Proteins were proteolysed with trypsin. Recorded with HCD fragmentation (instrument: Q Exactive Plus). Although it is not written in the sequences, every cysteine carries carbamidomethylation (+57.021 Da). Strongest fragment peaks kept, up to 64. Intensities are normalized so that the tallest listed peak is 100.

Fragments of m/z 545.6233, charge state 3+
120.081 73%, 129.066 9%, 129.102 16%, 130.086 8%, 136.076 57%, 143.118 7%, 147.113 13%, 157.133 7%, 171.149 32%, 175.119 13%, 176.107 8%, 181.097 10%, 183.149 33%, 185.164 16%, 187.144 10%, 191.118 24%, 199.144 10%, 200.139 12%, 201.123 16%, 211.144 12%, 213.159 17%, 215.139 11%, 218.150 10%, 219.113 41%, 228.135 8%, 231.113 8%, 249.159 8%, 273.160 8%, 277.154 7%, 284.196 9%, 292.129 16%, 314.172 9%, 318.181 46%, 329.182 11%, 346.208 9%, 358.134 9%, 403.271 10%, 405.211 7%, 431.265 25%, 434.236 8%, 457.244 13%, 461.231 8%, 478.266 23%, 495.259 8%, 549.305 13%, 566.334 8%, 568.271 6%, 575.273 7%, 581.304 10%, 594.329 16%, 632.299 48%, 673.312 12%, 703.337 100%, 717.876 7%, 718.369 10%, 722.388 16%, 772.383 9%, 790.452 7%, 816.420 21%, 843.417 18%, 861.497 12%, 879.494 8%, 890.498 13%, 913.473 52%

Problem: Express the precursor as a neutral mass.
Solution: The m/z less the proton mass (1.00728), all multiplied by 3, is 1633.848 Da.

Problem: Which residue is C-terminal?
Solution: The residue is lysine (K).

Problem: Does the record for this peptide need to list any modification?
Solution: The answer is no.

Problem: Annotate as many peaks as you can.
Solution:
120.081 → immonium F
129.066 → int. AG
129.102 → y1-H2O
130.086 → y1-NH3
136.076 → immonium Y
147.113 → y1
183.149 → int. PL-CO
185.164 → int. VL-CO
191.118 → a2
200.139 → y2-H2O
201.123 → y2-NH3
211.144 → int. PL
213.159 → int. VL
218.150 → y2
219.113 → b2
249.159 → int. LY-CO
277.154 → int. LY
284.196 → int. AVL
292.129 → int. YQ
318.181 → b3
329.182 → y3-NH3
346.208 → y3
358.134 → int. NDQ
403.271 → a4
405.211 → int. LYQ
431.265 → b4
457.244 → y9++
461.231 → y4
566.334 → a5
568.271 → int. PLAGND
575.273 → y5
594.329 → b5
632.299 → y6
703.337 → y7
722.388 → b6
816.420 → y8
913.473 → y9

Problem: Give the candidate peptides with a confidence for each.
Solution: {"FAVLYQPLAGNDQAK": "high, 99%"}

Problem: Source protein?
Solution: Receptor-type tyrosine-protein phosphatase zeta (Ptprz1, B9EKR1), residues 346 to 360.

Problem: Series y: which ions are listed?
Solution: y1, y2, y3, y4, y5, y6, y7, y8 and y9.

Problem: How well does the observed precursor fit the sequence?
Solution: The m/z calculates to 545.6227, so the error is +1.0 ppm.

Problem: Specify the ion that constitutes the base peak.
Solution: The ion y7 gives the peak at m/z 703.337; it corresponds to the last 7 residues (AGNDQAK), charge 1+.